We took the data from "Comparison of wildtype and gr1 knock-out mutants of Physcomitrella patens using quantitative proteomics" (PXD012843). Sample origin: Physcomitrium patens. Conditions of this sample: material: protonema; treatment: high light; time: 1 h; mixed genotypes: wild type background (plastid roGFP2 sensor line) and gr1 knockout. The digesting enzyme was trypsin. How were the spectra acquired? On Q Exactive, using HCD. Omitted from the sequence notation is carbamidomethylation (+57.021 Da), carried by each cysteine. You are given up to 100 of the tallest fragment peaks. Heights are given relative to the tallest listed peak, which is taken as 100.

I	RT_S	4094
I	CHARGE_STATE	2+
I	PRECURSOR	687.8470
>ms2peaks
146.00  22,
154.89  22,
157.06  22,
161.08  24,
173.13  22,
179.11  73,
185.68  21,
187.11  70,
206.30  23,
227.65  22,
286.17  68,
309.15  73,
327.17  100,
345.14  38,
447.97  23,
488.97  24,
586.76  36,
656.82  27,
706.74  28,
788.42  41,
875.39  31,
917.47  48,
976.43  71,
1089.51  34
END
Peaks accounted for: y7 at 875.39; y8 +T at 976.43; y9 +L at 1089.51; b2 +SV at 187.11; b3 +V at 286.17
Putative peptide: SVVLTEEEGQQR
Estimated confidence: 0.90
Chemical formula: C56H95N17O23 | Calculated monoisotopic mass: 1373.6787 Da | Mass error: +0.6 ppm | Intensity explained: 28% | Bond coverage: 4 of 11 | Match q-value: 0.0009 | Source protein: arginase (LOC112282873, A0A7I4DX40) | Taxon: Physcomitrium patens | Measured neutral mass: 1373.679 Da